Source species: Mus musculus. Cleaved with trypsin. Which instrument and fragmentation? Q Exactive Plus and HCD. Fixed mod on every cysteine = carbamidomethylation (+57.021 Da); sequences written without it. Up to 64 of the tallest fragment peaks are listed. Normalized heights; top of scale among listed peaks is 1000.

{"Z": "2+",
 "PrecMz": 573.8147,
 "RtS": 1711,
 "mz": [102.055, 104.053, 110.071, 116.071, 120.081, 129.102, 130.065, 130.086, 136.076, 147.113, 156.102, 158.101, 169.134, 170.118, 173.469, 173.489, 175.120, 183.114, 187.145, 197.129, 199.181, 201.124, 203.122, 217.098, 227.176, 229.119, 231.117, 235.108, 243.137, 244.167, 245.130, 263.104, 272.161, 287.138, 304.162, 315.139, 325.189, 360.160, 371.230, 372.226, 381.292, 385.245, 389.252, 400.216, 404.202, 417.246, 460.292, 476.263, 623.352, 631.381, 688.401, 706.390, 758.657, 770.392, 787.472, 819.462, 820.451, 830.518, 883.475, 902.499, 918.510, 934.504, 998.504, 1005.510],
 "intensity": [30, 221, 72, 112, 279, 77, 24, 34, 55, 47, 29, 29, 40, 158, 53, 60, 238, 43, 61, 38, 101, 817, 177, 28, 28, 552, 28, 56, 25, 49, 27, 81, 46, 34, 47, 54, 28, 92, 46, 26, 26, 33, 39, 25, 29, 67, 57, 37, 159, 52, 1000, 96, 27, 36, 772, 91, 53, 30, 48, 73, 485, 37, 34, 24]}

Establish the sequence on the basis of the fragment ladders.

The 2+ precursor at m/z 573.8147 corresponds to a neutral mass of 1145.615 Da.

We read the y series from the C-terminus, starting from water plus a proton (19.018):
y1 175.120: +156.102 = R
y2 304.162: +129.042 = E
y3 417.246: +113.084 = L/I
y(n) 631.381: +214.135 = a mass that would fit L/I + T
y(n) 688.401: +57.020 = G
y(n) 787.472: +99.071 = V
y(n) 918.510: +131.038 = M
What is left from the last y ion to MH+: 228.11 = a mass that would fit D + L/I, or E + V, or M + P

b ions read from the N-terminal end; the starting point is a proton (1.007):
b2 229.119: +228.112 = a mass that would fit D + L/I, or E + V, or M + P
b3 360.160: +131.041 = M

Putting the steps together: <228.112>MVG<214.135>LER. This is not a full sequence. Mass does not tell L from I, so L stands for either.

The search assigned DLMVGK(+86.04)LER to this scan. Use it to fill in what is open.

228.112: DL, 228.111 by calculation
214.135: K(+86.04), 214.132 by calculation
The peptide's calculated mass is 1145.611 Da.

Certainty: highly likely
Matched peaks: 175.120: y1 +R, 304.162: y2 +E, 417.246: y3 +L, 631.381: y4 +K(+86.04), 688.401: y5 +G, 787.472: y6 +V, 918.510: y7 +M, 229.119: b2 +DL, 360.160: b3 +M, 287.138: y2-NH3, 400.216: y3-NH3, 201.124: a2, 203.122: int MV-CO, 231.117: int MV, 243.137: int LE, 244.167: int GK(+86.04)-CO, 245.130: int LM, 272.161: int GK(+86.04), 371.230: int VGK(+86.04), 385.245: int GK(+86.04)L, 102.055: E immonium, 104.053: M immonium